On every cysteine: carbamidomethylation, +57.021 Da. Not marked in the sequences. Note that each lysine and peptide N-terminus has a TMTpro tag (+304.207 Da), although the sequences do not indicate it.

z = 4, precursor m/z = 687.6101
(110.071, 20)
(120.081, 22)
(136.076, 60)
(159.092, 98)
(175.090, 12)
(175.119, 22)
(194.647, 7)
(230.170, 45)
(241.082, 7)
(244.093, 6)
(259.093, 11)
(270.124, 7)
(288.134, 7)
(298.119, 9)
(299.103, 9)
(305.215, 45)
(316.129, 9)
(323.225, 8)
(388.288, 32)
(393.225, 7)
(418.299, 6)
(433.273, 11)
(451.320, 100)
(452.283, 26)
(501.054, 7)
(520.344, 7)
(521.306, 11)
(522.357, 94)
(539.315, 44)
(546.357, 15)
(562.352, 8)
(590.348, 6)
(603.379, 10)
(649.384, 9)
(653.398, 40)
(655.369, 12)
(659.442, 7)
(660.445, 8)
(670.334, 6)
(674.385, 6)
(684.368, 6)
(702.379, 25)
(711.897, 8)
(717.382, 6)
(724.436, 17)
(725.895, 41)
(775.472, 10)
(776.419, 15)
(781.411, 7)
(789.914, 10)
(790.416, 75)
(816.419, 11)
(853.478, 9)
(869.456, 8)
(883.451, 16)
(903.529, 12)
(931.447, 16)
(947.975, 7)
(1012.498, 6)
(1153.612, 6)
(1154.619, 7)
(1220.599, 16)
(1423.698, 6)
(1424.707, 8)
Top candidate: FSYNDSKEWEEAMAK (prob. 0.99)
Calculated monoisotopic mass: 2746.4094 Da | Precursor error: +0.7 ppm | Matched intensity: 70%
Fragment annotation: 120.081 is F immonium, 136.076 is Y immonium, 159.092 is W immonium, 241.082 is internal EE-H2O, 259.093 is internal EE, 288.134 is internal EW-CO, 298.119 is internal EW-H2O, 305.215 is cleaved tag, 316.129 is internal EW, 451.320 is y_1, 452.283 is b_1, 520.344 is internal SK, 521.306 is b_2-H2O, 522.357 is y_2, 539.315 is b_2, 562.352 is internal KE, 649.384 is internal SKE, 653.398 is y_3, 674.385 is a_3, 684.368 is b_3-H2O, 702.379 is b_3, 717.382 is b_7-NH3^2+, 724.436 is y_4, 725.895 is b_7^2+, 781.411 is b_8-H2O^2+, 790.416 is b_8^2+, 816.419 is b_4, 853.478 is y_5, 883.451 is b_9^2+, 931.447 is b_5, 947.975 is b_10^2+, 1012.498 is b_11^2+

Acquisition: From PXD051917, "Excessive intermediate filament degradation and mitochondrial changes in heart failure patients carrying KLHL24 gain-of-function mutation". The sample material stems from Homo sapiens. Enzymatic digestion was performed using trypsin. Instrument: Orbitrap Exploris 480 (fragmentation by HCD).